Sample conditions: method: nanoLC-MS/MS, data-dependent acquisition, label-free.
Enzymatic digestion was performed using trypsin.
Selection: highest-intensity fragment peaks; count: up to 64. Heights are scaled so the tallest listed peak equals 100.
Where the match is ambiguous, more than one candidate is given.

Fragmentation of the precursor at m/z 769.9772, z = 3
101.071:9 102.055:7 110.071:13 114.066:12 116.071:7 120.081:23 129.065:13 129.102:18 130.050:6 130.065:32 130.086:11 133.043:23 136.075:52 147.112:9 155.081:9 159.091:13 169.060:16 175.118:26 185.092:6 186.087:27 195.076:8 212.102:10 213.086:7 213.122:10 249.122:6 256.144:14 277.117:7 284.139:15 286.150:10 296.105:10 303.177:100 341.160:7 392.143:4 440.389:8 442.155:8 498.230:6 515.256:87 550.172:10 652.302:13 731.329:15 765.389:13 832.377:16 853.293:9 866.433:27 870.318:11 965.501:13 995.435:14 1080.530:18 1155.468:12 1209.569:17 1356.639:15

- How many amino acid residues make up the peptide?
  19 residues.

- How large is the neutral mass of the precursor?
  2306.910 Da, which is the difference m/z − 1.00728 multiplied by 3.

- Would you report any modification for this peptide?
  Modified: yes (carbamidomethylation on C11).

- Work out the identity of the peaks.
  y1 = 175.118 | y2 = 303.177 | y4 = 515.256 | y6 = 731.329 | y7 = 832.377 | y8 = 995.435 | y9 = 1155.468 | b2 = 212.102 | b8 = 870.318 | y2-NH3 = 286.150 | b2-NH3 = 195.076 | b8-NH3 = 853.293 | internal GP = 155.081 | internal PD-CO = 185.092 | internal QG = 186.087 | internal PD = 213.086 | internal PW-CO = 256.144 | internal PW = 284.139 | internal GPW = 341.160 | internal PDND = 442.155 | immonium Q = 101.071 | immonium E = 102.055 | immonium C(cam) = 133.043 | immonium Y = 136.075 | immonium W = 159.091

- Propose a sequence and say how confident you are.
  1. NPDNDEQGPWC(+57.02)YTTDPDQR	99%

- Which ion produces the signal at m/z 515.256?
  Identity of m/z 515.256: y4 - the last 4 residues (PDQR), charge 1+.

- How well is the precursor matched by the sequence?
  The calculated m/z is 769.9784, so the error is -1.6 ppm.